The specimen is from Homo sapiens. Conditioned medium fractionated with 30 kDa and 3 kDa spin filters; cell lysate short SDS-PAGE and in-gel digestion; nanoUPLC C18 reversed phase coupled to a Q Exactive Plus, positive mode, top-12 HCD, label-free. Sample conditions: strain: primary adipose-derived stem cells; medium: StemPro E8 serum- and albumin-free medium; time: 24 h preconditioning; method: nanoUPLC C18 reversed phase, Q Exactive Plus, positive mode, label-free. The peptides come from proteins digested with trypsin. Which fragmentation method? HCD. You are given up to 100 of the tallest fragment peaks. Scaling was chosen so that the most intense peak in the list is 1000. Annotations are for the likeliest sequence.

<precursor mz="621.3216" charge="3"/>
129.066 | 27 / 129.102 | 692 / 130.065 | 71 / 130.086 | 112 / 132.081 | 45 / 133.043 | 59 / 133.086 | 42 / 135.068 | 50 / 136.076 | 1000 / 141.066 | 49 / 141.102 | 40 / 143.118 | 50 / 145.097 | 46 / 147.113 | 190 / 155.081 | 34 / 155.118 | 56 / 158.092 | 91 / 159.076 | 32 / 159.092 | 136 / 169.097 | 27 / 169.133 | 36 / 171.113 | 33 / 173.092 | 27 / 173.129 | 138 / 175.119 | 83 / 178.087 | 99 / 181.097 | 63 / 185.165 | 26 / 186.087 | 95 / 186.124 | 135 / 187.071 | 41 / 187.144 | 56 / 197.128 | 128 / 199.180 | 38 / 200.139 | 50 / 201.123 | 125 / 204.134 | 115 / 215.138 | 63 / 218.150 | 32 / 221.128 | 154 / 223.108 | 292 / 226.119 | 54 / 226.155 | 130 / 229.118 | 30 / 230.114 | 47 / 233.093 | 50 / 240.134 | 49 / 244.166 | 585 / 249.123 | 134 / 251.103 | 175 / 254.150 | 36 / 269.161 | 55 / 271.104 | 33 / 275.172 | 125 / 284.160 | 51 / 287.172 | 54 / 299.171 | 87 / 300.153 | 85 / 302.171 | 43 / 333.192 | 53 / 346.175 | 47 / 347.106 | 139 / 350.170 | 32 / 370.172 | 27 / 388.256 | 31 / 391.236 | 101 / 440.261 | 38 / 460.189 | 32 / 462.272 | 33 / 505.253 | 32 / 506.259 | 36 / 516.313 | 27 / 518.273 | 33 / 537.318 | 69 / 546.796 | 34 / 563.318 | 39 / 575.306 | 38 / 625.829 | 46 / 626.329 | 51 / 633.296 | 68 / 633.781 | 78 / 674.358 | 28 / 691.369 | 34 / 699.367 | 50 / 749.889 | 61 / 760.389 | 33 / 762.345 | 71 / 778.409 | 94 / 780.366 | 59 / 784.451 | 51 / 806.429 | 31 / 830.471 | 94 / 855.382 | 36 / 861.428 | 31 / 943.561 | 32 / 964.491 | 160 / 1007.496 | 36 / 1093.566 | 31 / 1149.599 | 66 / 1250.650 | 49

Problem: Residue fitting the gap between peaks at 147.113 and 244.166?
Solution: gap=97.053; residue=proline (P); residue mass=97.053

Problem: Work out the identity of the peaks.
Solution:
ion	m/z
y1+	147.113
y2+	244.166
y3+	391.236
y4+	462.272
y5+	563.318
y7+	778.409
y8+	964.491
y9++	546.796
y10+	1149.599
y10++	575.306
y11+	1250.650
y11++	625.829
y12++	699.367
y13++	749.889
y14++	806.429
b2+	251.103
y1-H2O+	129.102
y1-NH3+	130.086
y2-H2O+	226.155
b2-H2O+	233.093
b3-H2O+	346.175
a2+	223.108
int. TG-H2O	141.066
int. TA-CO	145.097
int. TA-H2O	155.081
int. TG	159.076
int. TA	173.092
int. SI-CO	173.129
int. GK	186.124
int. IT-CO	187.144
int. IT-H2O	197.128
int. SI	201.123
int. IT	215.138
int. TF-CO	221.128
int. QT	230.114
int. TF	249.123
int. TGK-H2O	269.161
int. SIT-H2O	284.160
int. TGK	287.172
int. SIT	302.171
int. TFT	350.170
Imm-Y	136.076
Imm-W	159.092
y11++ M+1	626.329

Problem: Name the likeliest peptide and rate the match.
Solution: YSITFTGKWSQTAFPK, probability 0.99

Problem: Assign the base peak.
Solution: The m/z 136.076 peak is Imm-Y, meaning the immonium ion of tyrosine.

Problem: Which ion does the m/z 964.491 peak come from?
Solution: m/z 964.491 is identified as y8+, representing the last 8 residues (WSQTAFPK), charge 1+.